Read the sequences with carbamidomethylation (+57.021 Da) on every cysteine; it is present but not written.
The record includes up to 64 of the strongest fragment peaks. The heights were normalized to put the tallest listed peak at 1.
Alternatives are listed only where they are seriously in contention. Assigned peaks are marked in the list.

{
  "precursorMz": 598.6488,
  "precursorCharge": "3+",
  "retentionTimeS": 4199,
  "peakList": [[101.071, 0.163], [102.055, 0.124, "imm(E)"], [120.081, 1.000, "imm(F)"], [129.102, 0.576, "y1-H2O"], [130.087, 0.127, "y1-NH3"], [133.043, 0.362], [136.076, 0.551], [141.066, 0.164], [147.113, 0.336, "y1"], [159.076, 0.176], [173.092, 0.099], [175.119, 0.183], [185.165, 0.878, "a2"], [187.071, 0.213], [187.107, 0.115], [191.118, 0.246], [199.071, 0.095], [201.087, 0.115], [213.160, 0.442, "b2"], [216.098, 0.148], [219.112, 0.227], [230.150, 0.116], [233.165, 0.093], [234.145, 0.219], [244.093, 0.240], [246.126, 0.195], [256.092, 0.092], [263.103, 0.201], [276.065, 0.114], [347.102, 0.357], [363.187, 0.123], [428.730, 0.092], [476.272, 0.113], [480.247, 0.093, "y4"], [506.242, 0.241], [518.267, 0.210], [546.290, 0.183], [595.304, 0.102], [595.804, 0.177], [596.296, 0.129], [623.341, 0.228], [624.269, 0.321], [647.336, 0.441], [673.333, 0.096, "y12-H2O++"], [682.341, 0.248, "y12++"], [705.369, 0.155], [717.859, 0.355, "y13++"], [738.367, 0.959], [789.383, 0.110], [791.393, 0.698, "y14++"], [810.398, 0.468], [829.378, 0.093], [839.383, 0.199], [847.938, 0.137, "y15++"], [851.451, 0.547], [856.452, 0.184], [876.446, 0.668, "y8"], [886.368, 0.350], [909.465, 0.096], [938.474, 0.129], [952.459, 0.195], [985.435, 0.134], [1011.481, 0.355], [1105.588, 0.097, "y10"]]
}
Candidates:
1. VLFAEETKPGLEGFEK	0.99
Molecular formula: C83H128N18O26 | Mass error: -0.1 ppm | Matched intensity: 35% | Observed mass: 1792.925 Da | Specificity: one end was not made by the enzyme | Order taken from the database: T7-K8, P9-E12, G13-E15

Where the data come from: Proteins were cut into peptides with trypsin. Acquisition: HCD on Orbitrap Exploris 480.